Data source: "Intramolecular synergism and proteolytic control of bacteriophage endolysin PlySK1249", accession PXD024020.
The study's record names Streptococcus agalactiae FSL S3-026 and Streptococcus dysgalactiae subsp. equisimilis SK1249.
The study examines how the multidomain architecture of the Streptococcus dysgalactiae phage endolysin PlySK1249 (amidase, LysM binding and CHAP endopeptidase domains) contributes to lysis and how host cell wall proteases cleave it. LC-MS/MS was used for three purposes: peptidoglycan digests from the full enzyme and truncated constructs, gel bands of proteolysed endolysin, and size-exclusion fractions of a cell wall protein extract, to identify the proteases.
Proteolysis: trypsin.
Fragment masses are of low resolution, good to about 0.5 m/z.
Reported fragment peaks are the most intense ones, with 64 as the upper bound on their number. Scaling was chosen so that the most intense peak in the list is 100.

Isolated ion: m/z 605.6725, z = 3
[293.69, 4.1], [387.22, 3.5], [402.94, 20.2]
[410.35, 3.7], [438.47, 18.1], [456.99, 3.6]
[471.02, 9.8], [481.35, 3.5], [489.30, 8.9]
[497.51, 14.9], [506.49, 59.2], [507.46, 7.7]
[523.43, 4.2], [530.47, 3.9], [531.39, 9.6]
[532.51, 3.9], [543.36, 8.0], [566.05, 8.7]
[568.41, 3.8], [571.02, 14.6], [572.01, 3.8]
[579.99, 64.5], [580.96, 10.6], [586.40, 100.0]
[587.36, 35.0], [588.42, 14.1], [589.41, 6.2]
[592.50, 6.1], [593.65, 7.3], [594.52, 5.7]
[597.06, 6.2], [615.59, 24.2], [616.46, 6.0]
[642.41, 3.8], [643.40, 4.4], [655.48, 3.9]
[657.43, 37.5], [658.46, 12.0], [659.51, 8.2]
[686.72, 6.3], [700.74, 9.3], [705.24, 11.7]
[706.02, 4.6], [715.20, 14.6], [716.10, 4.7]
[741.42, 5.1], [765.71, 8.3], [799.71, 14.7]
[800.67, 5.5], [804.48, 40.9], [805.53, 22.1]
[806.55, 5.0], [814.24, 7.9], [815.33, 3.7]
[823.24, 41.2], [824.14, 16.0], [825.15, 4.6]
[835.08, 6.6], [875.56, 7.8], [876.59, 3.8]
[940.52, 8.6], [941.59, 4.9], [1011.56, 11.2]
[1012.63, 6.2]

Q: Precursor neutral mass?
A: Multiplying (m/z − 1.00728) by 3 gives a neutral mass of 1813.996 Da.

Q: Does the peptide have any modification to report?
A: No, none.

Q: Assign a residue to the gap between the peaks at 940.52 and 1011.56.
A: Taking the difference yields 71.04, in agreement with alanine (A), residue mass 71.04.

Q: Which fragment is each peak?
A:
  489.30 y5
  586.40 y6 +P
  293.69 y6++
  657.43 y7 +A
  804.48 y8 +F
  402.94 y8++
  875.56 y9 +A
  438.47 y9++
  530.47 y11++ +AI
  715.20 y15++
  765.71 y16++ +T
  823.24 y17++ +D
  387.22 b4
  531.39 b6 +GS
  940.52 b10
  471.02 b10++
  1011.56 b11 +A
  506.49 b11++
  579.99 b12++ +F
  615.59 b13++ +A
  799.71 b17++
  835.08 b18++ +A
  568.41 y6-H2O
  497.51 b11-H2O++
  571.02 b12-H2O++
  532.51 b6 isotope
  587.36 y6 isotope
  658.46 y7 isotope
  805.53 y8 isotope
  876.59 y9 isotope
  941.59 b10 isotope
  1012.63 b11 isotope

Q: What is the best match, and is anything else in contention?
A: AVDTGSKPAIAFAPTGLAK, probability 0.99

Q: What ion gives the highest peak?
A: m/z 586.40 = y6; the last 6 residues (PTGLAK), charge 1+.

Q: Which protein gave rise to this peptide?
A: Oligopeptide ABC transporter, periplasmic oligopeptide-binding protein OppA (TC 3.A.1.5.1) (oppA, A0AB38VKJ5, Streptococcus agalactiae), residues 335 to 353; it is shared, with other genes numbering 3.

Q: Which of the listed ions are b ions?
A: b4, b6, b10, b11, b12, b13, b17 and b18.